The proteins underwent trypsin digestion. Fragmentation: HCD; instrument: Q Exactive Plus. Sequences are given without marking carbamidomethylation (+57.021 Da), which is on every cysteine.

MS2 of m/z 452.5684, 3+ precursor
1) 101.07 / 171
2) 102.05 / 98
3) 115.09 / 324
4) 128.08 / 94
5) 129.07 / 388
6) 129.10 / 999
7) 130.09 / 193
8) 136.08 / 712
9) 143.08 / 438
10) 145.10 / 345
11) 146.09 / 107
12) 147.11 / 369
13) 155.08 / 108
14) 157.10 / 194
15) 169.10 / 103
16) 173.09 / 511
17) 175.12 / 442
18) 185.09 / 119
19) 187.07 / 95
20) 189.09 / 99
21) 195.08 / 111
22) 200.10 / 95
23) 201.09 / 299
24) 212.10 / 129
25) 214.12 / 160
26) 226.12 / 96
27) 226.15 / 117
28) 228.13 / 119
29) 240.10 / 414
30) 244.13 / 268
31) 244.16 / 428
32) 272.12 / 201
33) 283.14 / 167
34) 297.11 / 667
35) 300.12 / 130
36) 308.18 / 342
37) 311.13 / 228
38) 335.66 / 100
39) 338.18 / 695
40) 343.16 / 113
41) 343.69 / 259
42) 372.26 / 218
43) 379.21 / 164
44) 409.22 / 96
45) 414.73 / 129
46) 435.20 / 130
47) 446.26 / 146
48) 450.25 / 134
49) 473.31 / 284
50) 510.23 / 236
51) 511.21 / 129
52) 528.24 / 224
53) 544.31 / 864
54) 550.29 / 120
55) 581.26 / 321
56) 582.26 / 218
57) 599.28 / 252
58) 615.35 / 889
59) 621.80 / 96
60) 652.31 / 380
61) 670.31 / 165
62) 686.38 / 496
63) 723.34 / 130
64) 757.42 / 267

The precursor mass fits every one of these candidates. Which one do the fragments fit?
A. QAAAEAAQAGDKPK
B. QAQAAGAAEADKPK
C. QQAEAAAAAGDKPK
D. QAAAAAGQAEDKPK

It's C: QQAEAAAAAGDKPK.

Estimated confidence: almost certain, 99%
Peaks accounted for:
- y1, 147.11
- y2, 244.16
- y3, 372.26
- y5, 544.31
- y6, 615.35
- y6++, 308.18
- y7, 686.38
- y7++, 343.69
- y8, 757.42
- y8++, 379.21
- y9++, 414.73
- y10++, 450.25
- y12++, 550.29
- b5, 528.24
- b6, 599.28
- b7, 670.31
- y1-H2O, 129.10
- y1-NH3, 130.09
- y2-H2O, 226.15
- b2-NH3, 240.10
- b3-NH3, 311.13
- b5-H2O, 510.23
- b5-NH3, 511.21
- b6-H2O, 581.26
- b6-NH3, 582.26
- b7-H2O, 652.31
- b8-H2O, 723.34
- a1, 101.07
- int(AA-CO), 115.09
- int(AG), 129.07
- int(AA), 143.08
- int(AE-CO), 173.09
- int(QA), 200.10
- int(AE), 201.09
- int(AAA), 214.12
- int(DK), 244.13
- int(AEA), 272.12
- int(AEAA), 343.16
- imm. E, 102.05